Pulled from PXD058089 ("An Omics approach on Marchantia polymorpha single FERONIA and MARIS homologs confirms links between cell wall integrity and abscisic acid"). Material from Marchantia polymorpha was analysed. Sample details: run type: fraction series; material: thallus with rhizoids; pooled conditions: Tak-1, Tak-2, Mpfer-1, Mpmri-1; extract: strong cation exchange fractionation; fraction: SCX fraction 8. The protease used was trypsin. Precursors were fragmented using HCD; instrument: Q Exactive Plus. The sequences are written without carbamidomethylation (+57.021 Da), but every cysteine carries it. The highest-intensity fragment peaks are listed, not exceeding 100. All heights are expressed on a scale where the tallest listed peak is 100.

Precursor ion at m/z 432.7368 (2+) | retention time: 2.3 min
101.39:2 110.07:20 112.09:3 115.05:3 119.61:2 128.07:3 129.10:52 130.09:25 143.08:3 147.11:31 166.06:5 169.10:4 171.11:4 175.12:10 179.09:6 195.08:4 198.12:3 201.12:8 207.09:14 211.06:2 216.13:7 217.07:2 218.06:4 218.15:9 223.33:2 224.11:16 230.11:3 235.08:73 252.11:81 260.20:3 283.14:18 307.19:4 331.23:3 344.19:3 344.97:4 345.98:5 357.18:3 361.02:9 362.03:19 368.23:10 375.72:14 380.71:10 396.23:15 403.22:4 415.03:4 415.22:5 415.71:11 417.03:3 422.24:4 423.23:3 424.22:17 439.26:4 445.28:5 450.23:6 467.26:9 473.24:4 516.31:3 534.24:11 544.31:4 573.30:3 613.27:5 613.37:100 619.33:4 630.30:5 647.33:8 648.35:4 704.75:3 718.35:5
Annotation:
- 147.11: y1
- 218.15: y2
- 331.23: y3
- 445.28: y4
- 516.31: y5
- 613.37: y6
- 307.19: y6^2
- 375.72: y7^2
- 252.11: b2
- 534.24: b5
- 647.33: b6
- 129.10: y1-18
- 130.09: y1-17
- 201.12: y2-17
- 235.08: b2-17
- 630.30: b6-17
- 224.11: a2
- 619.33: a6
- 424.22: p-17^2
- 169.10: internal PA
- 283.14: internal PAN
- 396.23: internal PANL
- 467.26: internal PANLA
- 110.07: immonium H
Likeliest peptide: NHPANLAK
Certainty: 0.99
Modified residues: none
Elemental formula: C37H61N13O11
Error: -2.7 ppm
Explained intensity: 71%
Bond coverage: 7 of 7
Neutral mass: 863.459 Da
Order taken from the database: none